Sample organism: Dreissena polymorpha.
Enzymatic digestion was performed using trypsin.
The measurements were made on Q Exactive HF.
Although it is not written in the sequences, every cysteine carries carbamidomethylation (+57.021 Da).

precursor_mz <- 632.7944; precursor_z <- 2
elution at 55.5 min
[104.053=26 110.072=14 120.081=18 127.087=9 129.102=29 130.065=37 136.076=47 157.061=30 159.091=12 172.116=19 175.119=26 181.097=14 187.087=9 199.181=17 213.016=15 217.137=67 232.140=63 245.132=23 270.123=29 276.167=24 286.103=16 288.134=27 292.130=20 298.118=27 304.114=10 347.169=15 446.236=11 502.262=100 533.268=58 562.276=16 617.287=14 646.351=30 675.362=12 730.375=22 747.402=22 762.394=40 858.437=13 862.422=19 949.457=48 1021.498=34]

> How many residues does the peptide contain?
The peptide has 11 residues.

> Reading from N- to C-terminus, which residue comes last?
Arginine (R).

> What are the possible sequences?
#1 EWSDTISVDGR: 99%

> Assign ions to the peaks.
175.12 y(1); 232.14 y(2); 347.17 y(3); 446.24 y(4); 533.27 y(5); 646.35 y(6); 747.40 y(7); 862.42 y(8); 949.46 y(9); 730.38 y(7)-NH3; 298.12 b(2)-H2O; 288.13 a(2); 286.10 int(SDT-H2O); 304.11 int(SDT); 159.09 imm W

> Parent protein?
Uncharacterized protein (DPMN_105039, A0A9D4K225), residues 55 to 65.

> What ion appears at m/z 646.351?
The identity of the m/z 646.351 peak is y(6): the last 6 residues (ISVDGR), charge 1+.

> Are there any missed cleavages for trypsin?
No site was missed.